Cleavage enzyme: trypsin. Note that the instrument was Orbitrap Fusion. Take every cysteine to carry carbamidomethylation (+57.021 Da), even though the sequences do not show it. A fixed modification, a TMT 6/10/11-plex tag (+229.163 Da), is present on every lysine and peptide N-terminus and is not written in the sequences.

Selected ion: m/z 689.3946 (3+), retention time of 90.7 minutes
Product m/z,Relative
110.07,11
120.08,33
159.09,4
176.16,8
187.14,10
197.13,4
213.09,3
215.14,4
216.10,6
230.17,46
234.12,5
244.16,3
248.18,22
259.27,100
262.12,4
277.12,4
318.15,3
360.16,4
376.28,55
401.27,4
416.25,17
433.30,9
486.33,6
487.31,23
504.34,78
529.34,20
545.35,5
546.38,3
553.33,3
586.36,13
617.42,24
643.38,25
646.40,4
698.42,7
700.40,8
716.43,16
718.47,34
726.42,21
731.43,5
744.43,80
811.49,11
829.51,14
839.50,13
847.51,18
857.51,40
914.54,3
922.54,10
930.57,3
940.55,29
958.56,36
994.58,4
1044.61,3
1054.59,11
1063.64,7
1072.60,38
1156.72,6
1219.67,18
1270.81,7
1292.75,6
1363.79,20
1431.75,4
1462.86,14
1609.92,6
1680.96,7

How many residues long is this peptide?
It has 14 residues.

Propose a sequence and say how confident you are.
#1 WLGGTLTNFETIQK | 99%

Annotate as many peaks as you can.
b5 (744.43) | y2 (504.34) | y1 (376.28) | cleaved tag (230.17) | b6 (857.51) | b8 (1072.60) | b7 (958.56) | y4 (718.47) | immonium F (120.08) | b7-H2O (940.55) | b4 (643.38) | y3 (617.42) | y2-NH3 (487.31) | b5-H2O (726.42) | b2 (529.34) | y5 (847.51) | b9 (1219.67) | b1 (416.25) | a5 (716.43) | y5-H2O (829.51) | b3 (586.36) | b6-H2O (839.50) | b8-H2O (1054.59) | TL-CO internal (187.14) | TN internal (216.10) | y2-H2O (486.33) | NF-CO internal (234.12) | immonium W (159.09) | FE internal (277.12) | NF internal (262.12) | y6 (994.58) | b11-H2O (1431.75) | TL internal (215.14) | TL-H2O internal (197.13) | y2-NH3(2+) (244.16) | a8 (1044.61) | a7 (930.57)

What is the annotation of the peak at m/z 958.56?
m/z 958.56 represents b7, namely the first 7 residues (WLGGTLT), charge 1+.